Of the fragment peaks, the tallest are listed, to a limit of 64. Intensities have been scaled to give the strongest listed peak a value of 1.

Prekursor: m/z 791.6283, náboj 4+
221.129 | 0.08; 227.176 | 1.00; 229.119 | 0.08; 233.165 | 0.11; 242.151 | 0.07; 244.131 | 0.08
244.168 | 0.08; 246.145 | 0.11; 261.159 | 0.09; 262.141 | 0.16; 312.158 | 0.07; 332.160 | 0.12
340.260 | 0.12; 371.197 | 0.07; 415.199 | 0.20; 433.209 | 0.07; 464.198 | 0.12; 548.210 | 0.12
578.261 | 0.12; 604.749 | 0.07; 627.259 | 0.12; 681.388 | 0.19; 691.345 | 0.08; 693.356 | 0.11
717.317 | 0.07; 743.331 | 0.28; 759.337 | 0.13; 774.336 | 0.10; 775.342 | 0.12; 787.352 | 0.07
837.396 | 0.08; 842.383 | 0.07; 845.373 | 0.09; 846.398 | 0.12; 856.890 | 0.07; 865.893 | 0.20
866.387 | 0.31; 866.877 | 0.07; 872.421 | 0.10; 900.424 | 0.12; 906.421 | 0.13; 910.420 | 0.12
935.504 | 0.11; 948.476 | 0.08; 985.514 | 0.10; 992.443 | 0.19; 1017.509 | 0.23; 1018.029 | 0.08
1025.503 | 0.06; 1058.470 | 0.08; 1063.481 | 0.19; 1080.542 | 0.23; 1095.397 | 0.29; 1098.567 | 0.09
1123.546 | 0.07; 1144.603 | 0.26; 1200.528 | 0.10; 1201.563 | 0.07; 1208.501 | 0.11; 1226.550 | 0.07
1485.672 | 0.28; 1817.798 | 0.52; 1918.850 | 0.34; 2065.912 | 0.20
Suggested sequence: LIIPAYTYYFTSGTSPTSHAFAFYSDDK
Match probability: 0.99
Modifications: none
Chemical formula: C150H207N31O45
Calculated monoisotopic mass: 3162.4862 Da
Explained intensity: 52%
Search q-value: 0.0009
Protein: exo-alpha-sialidase (neu3.2, Q4V9A4)
Residues: 183-210
Organism: Danio rerio
Observed mass: 3162.484 Da
Residues whose order the peaks leave open: P4-Y9, G13-S15, P16-S18, S25-D26, D27-K28
Assignments: 227.176 b2, 244.131 y2-H2O, 262.141 y2, 332.160 internal PAY, 340.260 b3, 433.209 internal PAYT, 464.198 y4, 627.259 y5, 743.331 y13²⁺, 759.337 internal PAYTYY, 774.336 y6, 845.373 y7, 856.890 y16-H2O²⁺, 865.893 y16²⁺, 866.387 y16²⁺ 13C, 992.443 y8, 1063.481 y9, 1098.567 b9, 1200.528 y10, 1485.672 y13, 1817.798 y17, 1918.850 y18, 2065.912 y19

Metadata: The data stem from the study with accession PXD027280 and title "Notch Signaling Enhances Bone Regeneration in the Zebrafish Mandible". The sample is from Danio rerio. Conditions of this sample: material: regenerating mandible tissue. Proteins were cut into peptides with trypsin. These spectra were measured on Q Exactive HF. The peak lists were processed by MaxQuant, which moves fragments of known charge to their 1+ m/z.